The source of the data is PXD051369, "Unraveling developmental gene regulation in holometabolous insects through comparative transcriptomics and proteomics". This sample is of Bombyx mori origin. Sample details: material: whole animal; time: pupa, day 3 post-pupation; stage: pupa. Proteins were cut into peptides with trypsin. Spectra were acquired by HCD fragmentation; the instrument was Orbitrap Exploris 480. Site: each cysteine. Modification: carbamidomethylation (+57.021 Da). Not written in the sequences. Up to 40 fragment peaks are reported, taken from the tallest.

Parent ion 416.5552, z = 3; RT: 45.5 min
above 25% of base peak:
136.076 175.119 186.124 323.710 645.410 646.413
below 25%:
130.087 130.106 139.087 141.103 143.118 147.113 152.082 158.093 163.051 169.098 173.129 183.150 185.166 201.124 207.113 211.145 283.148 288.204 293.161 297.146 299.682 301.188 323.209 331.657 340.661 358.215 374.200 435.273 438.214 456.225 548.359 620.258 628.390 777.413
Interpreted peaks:
* 175.12 = y1+ +R
* 777.41 = y7+
* 158.09 = y1-NH3+
* 201.12 = a2+
Top candidate: LDIESAGHLHR
How sure: 0.60
Neutral mass: 1246.644 Da